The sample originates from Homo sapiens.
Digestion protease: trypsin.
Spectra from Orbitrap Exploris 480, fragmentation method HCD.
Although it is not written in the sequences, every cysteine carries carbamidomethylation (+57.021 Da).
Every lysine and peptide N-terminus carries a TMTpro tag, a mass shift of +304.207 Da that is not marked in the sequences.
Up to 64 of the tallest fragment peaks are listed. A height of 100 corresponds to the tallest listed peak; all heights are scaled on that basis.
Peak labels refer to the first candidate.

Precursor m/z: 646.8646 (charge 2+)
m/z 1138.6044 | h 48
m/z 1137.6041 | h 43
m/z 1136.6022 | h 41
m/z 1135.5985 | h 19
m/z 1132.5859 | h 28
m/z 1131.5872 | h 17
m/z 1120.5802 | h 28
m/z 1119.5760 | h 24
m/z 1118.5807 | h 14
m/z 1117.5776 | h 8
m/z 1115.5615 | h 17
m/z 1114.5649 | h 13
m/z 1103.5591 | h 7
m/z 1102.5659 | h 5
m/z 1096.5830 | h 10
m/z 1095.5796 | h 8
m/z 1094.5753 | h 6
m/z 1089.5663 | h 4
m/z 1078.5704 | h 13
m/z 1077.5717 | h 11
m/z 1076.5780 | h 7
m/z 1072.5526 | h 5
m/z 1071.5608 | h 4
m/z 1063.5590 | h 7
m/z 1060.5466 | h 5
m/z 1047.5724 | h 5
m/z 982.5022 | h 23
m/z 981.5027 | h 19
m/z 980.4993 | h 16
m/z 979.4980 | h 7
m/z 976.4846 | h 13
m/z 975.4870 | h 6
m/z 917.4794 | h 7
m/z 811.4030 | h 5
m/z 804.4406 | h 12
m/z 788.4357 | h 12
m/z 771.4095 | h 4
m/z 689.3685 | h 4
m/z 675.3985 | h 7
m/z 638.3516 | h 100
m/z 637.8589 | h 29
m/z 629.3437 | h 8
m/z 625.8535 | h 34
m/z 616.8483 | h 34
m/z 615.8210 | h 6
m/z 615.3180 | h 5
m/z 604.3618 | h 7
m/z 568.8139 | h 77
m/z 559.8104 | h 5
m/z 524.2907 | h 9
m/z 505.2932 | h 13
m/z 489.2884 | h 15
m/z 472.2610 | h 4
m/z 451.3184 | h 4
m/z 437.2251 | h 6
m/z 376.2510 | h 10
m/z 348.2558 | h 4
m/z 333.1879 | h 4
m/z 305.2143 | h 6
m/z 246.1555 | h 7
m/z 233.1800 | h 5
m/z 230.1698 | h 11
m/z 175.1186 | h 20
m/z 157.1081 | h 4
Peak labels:
638.3516  precursor-17^2+
637.8589  precursor-18^2+
175.1186  y1
489.2884  y4
505.2932  b2
804.4406  b5
788.4357  y7
376.2510  b1
524.2907  b7^2+
675.3985  b4
604.3618  b3
246.1555  y2
917.4794  y8
305.2143  tag ion
559.8104  b8^2+
1047.5724  b7
689.3685  y6
472.2610  y4-17
771.4095  y7-17
348.2558  a1
157.1081  y1-18
Matches:
1. AEVAESRAR, probability 99%
Modified residues: only the fixed ones
Formula: C47[13C]7H94N16[15N]2O18
Calculated monoisotopic mass: 1291.7169 Da
Error: -1.7 ppm
Bonds covered: 7 of 8
Neutral mass: 1291.715 Da
Stretches of unproven order: S6-R7